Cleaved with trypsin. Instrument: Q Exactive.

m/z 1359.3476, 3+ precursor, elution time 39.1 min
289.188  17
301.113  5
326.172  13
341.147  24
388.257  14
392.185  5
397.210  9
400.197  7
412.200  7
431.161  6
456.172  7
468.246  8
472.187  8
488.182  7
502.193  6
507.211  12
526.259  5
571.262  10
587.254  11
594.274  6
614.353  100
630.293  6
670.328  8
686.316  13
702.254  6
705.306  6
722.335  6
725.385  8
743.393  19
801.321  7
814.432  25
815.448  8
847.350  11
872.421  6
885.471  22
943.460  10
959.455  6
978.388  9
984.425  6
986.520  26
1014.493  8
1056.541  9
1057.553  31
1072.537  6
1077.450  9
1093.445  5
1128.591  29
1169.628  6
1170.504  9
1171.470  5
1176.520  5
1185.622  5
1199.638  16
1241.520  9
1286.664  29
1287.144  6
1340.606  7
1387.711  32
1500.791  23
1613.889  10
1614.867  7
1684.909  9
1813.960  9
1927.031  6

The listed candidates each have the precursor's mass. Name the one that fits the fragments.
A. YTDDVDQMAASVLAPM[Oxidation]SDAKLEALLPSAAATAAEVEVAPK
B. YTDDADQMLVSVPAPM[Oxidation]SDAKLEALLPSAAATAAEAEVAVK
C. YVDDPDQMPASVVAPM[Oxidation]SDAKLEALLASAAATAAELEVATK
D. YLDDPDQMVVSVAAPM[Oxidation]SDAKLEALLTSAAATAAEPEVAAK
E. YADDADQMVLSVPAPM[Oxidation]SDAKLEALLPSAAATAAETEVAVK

Result: D, YLDDPDQMVVSVAAPM[Oxidation]SDAKLEALLTSAAATAAEPEVAAK.

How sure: confident
Assigned peaks: 614.353 y6; 1387.711 y15; 1057.553 y11; 1286.664 y14; 1128.591 y12; 986.520 y10; 814.432 y8; 341.147 internal PDQ; 1500.791 y16; 885.471 y9; 743.393 y7; 289.188 y3; 1199.638 y13; 388.257 y4; 326.172 internal PEV; 507.211 b4; 847.350 b7; 1613.889 y17; 397.210 internal PEVA; 1684.909 y18; 1813.960 y19; 1077.450 b9; 978.388 b8; 472.187 internal PDQM; 468.246 internal PEVAA; 670.328 internal PDQMVV; 725.385 y7-H2O; 456.172 internal DPDQ; 1927.031 y20; 1176.520 b10; 392.185 b3